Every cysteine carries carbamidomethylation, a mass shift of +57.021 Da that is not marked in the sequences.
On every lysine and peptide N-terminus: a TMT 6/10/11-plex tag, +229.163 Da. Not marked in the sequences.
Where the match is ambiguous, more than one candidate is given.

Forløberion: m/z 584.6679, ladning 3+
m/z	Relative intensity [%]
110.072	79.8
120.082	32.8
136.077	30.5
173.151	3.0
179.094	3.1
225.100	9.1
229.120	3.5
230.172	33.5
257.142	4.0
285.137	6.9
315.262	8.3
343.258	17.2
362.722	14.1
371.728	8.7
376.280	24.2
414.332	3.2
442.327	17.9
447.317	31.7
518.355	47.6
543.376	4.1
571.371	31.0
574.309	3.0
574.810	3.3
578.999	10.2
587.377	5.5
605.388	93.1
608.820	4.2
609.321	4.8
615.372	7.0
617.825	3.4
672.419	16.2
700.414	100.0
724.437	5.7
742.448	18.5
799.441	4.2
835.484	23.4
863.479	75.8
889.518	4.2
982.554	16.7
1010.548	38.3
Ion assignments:
- 376.280: y1 +K
- 447.317: y2 +A
- 518.355: y3 +A
- 605.388: y4 +S
- 742.448: y5 +H
- 371.728: y5 2+
- 889.518: y6 +F
- 343.258: b1 +L
- 442.327: b2 +V
- 571.371: b3 +E
- 700.414: b4 +E
- 863.479: b5 +Y
- 1010.548: b6 +F
- 574.309: b7 2+ +H
- 617.825: b8 2+ +S
- 587.377: y4-H2O
- 724.437: y5-H2O
- 362.722: y5-H2O 2+
- 608.820: b8-H2O 2+
- 315.262: a1
- 414.332: a2
- 543.376: a3
- 672.419: a4
- 835.484: a5
- 982.554: a6
- 225.100: int HS
- 229.120: int VE
- 257.142: int FH-CO
- 285.137: int FH
- 110.072: imm H
- 120.082: imm F
- 136.077: imm Y
- 230.172: tag ion
- 574.810: b7 2+ M+1
- 609.321: b8-H2O 2+ M+1
Ranked matches:
1. LVEEYFHSAAK, very high
Modifications: only the fixed ones
Formula: C76[13C]8H128N16[15N]2O22
Precursor error: +9.1 ppm
Cleavages seen: 10 of 10
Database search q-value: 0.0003
Source protein: Putative serine protein kinase, PrkA (Dhaf_3006, B8FYV6)
Observed mass: 1750.982 Da

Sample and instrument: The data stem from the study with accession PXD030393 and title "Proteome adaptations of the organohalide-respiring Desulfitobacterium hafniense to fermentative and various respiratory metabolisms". The sample was obtained from Desulfitobacterium hafniense DCB-2. Conditions of this sample: strain: DCB-2; material: cells; extract: OFF-Gel peptide fraction; fraction: 05. enzyme=trypsin. Instrument: Orbitrap Fusion Lumos (fragmentation by HCD).